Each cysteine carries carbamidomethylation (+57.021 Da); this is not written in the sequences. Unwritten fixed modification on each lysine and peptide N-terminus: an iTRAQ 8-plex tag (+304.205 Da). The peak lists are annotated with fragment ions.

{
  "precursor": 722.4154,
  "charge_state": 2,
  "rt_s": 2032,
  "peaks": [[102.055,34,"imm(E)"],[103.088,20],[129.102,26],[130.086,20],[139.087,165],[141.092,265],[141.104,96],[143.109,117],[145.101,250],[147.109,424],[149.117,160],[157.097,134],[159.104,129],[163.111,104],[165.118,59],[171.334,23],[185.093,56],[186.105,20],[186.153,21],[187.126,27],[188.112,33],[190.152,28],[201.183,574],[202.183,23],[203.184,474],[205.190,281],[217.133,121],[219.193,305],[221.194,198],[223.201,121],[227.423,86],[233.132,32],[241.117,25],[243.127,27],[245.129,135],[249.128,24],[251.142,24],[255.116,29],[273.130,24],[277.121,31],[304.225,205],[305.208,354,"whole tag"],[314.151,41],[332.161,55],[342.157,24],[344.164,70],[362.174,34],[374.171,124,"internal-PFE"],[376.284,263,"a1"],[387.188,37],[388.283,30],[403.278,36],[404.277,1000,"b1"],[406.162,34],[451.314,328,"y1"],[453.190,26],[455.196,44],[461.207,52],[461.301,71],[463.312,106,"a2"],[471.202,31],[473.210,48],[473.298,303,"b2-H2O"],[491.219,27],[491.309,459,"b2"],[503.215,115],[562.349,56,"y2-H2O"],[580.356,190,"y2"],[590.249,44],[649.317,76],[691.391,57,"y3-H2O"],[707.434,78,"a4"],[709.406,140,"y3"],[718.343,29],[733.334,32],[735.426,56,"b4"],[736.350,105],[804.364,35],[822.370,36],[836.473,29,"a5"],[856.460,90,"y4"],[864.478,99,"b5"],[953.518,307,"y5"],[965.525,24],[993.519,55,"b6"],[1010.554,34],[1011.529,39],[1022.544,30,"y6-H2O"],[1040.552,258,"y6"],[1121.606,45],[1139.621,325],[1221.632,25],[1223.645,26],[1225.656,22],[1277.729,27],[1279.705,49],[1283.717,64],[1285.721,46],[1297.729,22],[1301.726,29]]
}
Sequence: VSPFEEK
Certainty: 0.99
Elemental formula: C52[13C]14H106N14[15N]2O19; Calculated monoisotopic mass: 1442.8231 Da; Mass error: -4.7 ppm; Backbone bonds with an ion: 6 of 6; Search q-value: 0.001; Protein: Malate dehydrogenase (MDH2, A0A8C2S6Z1); Position in protein: 316-322; Species: Capra hircus; Residues whose order the peaks leave open: none

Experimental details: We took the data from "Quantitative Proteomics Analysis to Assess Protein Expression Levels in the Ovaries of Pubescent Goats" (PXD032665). Sample species: Capra hircus. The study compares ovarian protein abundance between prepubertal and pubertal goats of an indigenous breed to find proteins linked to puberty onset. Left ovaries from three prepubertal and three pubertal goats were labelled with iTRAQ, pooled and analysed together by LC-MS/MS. Sample details: strain: Anhui white goat; material: ovary; itraq mix: prepubertal and pubertal ovaries. Digestion enzyme: trypsin. Acquisition was done on Q Exactive HF.